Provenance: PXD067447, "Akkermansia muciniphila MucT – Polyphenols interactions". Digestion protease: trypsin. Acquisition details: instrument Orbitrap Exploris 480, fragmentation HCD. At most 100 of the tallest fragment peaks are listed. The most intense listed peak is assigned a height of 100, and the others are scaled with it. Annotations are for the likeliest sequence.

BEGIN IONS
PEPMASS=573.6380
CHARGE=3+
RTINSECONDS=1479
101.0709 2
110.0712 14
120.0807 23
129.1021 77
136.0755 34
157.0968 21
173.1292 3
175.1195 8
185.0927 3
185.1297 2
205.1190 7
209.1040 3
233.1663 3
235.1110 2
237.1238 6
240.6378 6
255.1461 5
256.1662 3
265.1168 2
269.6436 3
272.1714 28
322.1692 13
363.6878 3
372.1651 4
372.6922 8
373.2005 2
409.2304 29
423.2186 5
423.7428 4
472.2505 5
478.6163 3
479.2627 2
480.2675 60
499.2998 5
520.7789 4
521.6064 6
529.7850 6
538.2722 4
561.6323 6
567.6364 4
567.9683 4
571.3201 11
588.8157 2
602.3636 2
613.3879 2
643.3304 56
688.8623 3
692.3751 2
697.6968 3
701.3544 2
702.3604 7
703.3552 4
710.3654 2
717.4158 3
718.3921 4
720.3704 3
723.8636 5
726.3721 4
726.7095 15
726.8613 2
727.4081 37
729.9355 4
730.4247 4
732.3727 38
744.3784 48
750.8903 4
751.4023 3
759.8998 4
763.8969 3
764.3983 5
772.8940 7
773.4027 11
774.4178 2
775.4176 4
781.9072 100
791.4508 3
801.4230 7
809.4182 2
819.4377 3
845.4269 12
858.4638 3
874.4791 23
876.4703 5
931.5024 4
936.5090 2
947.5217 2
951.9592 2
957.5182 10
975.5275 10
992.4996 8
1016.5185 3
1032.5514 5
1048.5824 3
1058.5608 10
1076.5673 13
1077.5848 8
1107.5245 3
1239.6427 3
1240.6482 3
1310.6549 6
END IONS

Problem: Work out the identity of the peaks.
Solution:
175.1195	y1 +R
272.1714	y2 +P
409.2304	y3 +H
205.1190	y3²⁺
480.2675	y4 +A
240.6378	y4²⁺
643.3304	y5 +Y
322.1692	y5²⁺
744.3784	y6 +T
372.6922	y6²⁺
845.4269	y7 +T
423.2186	y7²⁺
992.4996	y8 +F
1107.5245	y9 +D
688.8623	y11²⁺ +RI
732.3727	y12²⁺ +S
781.9072	y13²⁺ +V
521.6064	y13³⁺
157.0968	b2 +GV
256.1662	b3 +V
499.2998	b5 +SR
727.4081	b7 +ID
874.4791	b8 +F
975.5275	b9 +T
1076.5673	b10 +T
1239.6427	b11 +Y
772.8940	b14²⁺ +AHP
255.1461	y2-NH3
726.3721	y6-H2O
363.6878	y6-H2O²⁺
723.8636	y12-NH3²⁺
773.4027	y13-NH3²⁺
957.5182	b9-H2O
479.2627	b9-H2O²⁺
1058.5608	b10-H2O
529.7850	b10-H2O²⁺
763.8969	b14-H2O²⁺
129.1021	a2
1048.5824	a10
567.6364	p-H2O³⁺
567.9683	p-NH3³⁺
209.1040	AH internal
237.1238	TY-CO internal
265.1168	TY internal
372.1651	YAH internal
472.2505	SRID internal
110.0712	immonium H
120.0807	immonium F
136.0755	immonium Y
764.3983	b14-H2O²⁺ M+1
1240.6482	b11 M+1

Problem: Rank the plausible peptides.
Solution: GVVSRIDFTTYAHPR (near certain, 99%)